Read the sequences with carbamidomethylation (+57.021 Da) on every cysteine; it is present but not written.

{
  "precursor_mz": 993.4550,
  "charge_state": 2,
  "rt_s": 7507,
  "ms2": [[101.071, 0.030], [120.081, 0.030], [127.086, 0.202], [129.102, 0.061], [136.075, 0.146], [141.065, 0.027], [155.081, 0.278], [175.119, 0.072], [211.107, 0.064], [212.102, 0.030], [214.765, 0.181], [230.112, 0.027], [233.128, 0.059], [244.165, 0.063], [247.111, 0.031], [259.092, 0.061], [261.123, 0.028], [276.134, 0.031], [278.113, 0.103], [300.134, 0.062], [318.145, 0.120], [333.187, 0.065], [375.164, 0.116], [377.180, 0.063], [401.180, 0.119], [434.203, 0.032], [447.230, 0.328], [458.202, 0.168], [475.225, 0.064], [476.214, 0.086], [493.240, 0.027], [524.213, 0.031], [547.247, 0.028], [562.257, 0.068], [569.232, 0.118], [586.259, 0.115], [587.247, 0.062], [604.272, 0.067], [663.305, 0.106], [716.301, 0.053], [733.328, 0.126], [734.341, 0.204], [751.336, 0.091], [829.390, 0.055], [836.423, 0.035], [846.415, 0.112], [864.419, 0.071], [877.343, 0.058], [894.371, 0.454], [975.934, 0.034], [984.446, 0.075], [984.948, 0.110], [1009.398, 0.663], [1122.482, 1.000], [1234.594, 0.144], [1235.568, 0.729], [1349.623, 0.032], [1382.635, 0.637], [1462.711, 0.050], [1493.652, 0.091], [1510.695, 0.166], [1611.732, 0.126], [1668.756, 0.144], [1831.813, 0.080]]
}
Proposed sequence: GPYGTQFIIDCATDNGTR [0.99]
Chemical formula: C84H128N24O30S | Monoisotopic mass: 1984.8949 Da | Backbone bonds with an ion: 15 of 17 | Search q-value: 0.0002 | Observed mass: 1984.895 Da
Marked peaks:
101.071  imm(Q)
120.081  imm(F)
127.086  a2
136.075  imm(Y)
155.081  b2
175.119  y1
212.102  internal TQ-18
230.112  internal TQ
233.128  internal PY-28
261.123  internal PY
276.134  internal QF
300.134  b3-18
318.145  b3
333.187  y3
375.164  b4
377.180  internal TQF
434.203  internal GTQF
447.230  y4
458.202  b5-18
476.214  b5
547.247  internal PYGTQ
562.257  y5
586.259  b6-18
587.247  b6-17
604.272  b6
663.305  y6
733.328  b7-18
734.341  y7
751.336  b7
836.423  a8
846.415  b8-18
864.419  b8
877.343  y8-17
894.371  y8
984.446  precursor-18^2
984.948  precursor-17^2
1009.398  y9
1122.482  y10
1235.568  y11
1382.635  y12
1493.652  y13-17
1510.695  y13
1611.732  y14
1668.756  y15
1831.813  y16

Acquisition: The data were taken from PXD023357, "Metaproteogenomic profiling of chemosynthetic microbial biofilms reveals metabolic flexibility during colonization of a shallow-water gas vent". Sample details: organism: microbial mat metagenome (Epsilon- and Gammaproteobacteria); material: filamentous microbial biofilm; setting: shallow-water marine gas vent, about 3 m depth; extract: total protein, Laemmli buffer and urea, in-gel trypsin digest; method: label-free nanoLC-MS/MS, C18, Q Exactive HF, data-dependent acquisition. Protein cleavage by trypsin.